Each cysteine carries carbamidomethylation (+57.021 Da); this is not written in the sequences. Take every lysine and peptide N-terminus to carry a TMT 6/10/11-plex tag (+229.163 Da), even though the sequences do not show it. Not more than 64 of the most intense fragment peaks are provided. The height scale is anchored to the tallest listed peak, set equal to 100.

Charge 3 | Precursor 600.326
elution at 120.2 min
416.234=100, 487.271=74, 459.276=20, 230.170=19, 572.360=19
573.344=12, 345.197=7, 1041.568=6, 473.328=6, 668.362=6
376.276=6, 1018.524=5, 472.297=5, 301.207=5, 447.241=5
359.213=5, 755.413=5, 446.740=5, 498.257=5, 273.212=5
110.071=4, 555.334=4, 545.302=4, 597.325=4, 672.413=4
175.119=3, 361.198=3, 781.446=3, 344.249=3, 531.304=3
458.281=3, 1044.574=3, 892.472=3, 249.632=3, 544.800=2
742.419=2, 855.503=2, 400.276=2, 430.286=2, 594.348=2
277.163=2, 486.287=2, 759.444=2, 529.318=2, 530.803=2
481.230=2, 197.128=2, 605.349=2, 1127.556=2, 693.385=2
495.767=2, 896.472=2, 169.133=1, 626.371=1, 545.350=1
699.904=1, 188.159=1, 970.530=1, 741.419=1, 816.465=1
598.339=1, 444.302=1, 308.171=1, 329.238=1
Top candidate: ELTVSGSDLAVHWR
Probability correct: 99%
Mods: only the fixed ones
Explained intensity: 23%
Cleavages seen: 13 of 13
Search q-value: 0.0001
Residues whose order the peaks leave open: none
Annotation: {"y1": 175.119, "y2": 361.198, "y3": 498.257, "y3^2": 249.632, "y4": 597.325, "y5": 668.362, "y6": 781.446, "y7": 896.472, "y10": 1127.556, "b1": 359.213, "b2": 472.297, "b3": 573.344, "b4": 672.413, "b5": 759.444, "b6": 816.465, "b8": 1018.524, "y3-NH3": 481.230, "b3-H2O": 555.334, "a2": 444.302, "a3": 545.350, "Imm-H": 110.071, "whole tag": 230.170}

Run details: This one is from Sus scrofa domesticus. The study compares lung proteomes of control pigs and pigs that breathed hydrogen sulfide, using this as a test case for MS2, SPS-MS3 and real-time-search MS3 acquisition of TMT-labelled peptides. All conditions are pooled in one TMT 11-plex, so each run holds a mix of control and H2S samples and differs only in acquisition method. Sample conditions: material: lung tissue; tmt mix: control and hydrogen sulfide inhalation lung samples; fraction: fraction 4. Enzyme: trypsin. Acquisition details: instrument Orbitrap Fusion Lumos, fragmentation HCD.